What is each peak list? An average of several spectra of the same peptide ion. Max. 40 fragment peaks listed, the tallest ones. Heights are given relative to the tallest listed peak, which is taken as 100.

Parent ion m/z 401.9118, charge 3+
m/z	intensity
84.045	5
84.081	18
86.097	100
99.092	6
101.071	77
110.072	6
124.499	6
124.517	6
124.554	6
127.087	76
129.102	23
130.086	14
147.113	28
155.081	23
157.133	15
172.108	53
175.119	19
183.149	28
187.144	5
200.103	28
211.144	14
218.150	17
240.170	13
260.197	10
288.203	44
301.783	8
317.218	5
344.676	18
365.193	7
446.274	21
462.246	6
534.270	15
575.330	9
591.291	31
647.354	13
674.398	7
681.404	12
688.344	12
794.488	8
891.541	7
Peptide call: (cam)-AALPLNHLVAK, almost certain
Modified residues: carbamidomethylation on the N-terminus; Formula: C55H94N16O14; Calculated mass: 1202.7135 Da; Protein match: Tryptophan synthase alpha chain (trpA, P0A877); Species: Escherichia coli
Peaks accounted for: 147.113 y1+ +K; 218.150 y2+ +A; 317.218 y3+ +V; 681.404 y6+ +NHL; 794.488 y7+ +L; 891.541 y8+ +P; 446.274 y8++; 200.103 b2+ +(cam)-AA; 129.102 y1-H2O+; 130.086 y1-NH3+; 101.071 a1+; 172.108 a2+; 183.149 int. LP-CO; 211.144 int. LP; 365.193 int. LNH; 462.246 int. PLNH; 575.330 int. PLNHL; 674.398 int. PLNHLV; 84.081 imm(K-NH3); 86.097 imm(L/I); 110.072 imm(H)

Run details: Species: Escherichia coli. Fragmentation = HCD.